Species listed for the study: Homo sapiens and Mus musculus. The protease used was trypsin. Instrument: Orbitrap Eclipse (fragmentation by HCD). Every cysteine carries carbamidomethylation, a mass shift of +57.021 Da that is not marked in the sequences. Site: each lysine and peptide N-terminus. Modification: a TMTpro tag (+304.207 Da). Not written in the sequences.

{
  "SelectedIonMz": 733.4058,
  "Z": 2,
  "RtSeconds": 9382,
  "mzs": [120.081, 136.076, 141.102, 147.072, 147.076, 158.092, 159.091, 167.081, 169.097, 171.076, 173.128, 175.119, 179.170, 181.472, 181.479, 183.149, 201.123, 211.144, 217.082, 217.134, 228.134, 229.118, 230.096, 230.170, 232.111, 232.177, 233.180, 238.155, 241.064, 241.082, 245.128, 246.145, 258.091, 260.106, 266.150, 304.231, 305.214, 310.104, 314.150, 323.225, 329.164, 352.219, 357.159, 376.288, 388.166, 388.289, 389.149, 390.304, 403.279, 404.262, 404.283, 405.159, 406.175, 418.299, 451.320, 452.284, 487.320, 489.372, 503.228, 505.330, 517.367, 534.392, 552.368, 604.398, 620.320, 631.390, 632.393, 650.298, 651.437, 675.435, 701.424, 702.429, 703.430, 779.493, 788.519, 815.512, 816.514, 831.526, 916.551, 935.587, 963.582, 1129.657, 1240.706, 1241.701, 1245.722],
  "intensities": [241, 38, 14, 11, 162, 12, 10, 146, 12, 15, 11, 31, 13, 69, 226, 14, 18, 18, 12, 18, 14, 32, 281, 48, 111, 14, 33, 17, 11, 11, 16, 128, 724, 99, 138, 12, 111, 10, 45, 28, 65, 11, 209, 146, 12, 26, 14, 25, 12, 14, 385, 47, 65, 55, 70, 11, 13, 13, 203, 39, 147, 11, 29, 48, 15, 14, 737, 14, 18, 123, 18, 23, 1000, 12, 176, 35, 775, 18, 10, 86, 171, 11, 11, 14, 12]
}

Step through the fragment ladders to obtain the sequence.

In neutral form, the 2+ precursor at m/z 733.4058 has a mass of 1464.797 Da.

We read the y series from the C-terminus, starting from water plus a proton (19.018):
y1 147.076: +128.058 = Q
y2 246.145: +99.069 = V
y3 406.175: +160.030 = C(+57.02)
y4 503.228: +97.053 = P
y5 650.298: +147.070 = F
The whole peptide (MH+) lies 815.51 above the last y ion, matching a gap, left open

The b ladder begins at 1.007 (a proton) and is read from the N-terminus:
b1 404.283: +403.276 = V with the terminal +304.21
b2 517.367: +113.084 = L/I
b3 632.393: +115.026 = D
b4 703.430: +71.037 = A
b5 816.514: +113.084 = L/I
b6 963.582: +147.068 = F

Matched peptide: VLDALFPCVQ. Calculated mass: 1464.797 Da. The masses do not tell L from I, so that choice is not read from the ladders.

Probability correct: 0.99
Labelled peaks: y1 147.08, y2 246.15, y3 406.18, y4 503.23, y5 650.30, b1 404.28, b2 517.37, b3 632.39, b4 703.43, b5 816.51, b6 963.58, y2-H2O 228.13, y2-NH3 229.12, y3-H2O 388.17, y3-NH3 389.15, a1 376.29, a2 489.37, a3 604.40, a4 675.44, a5 788.52, a6 935.59, internal FP-CO 217.13, internal PC-CO 230.10, internal CV-CO 232.11, internal FP 245.13, internal PC 258.09, internal CV 260.11, internal PCV 357.16, internal FPC 405.16, imm(F) 120.08, tag ion 305.21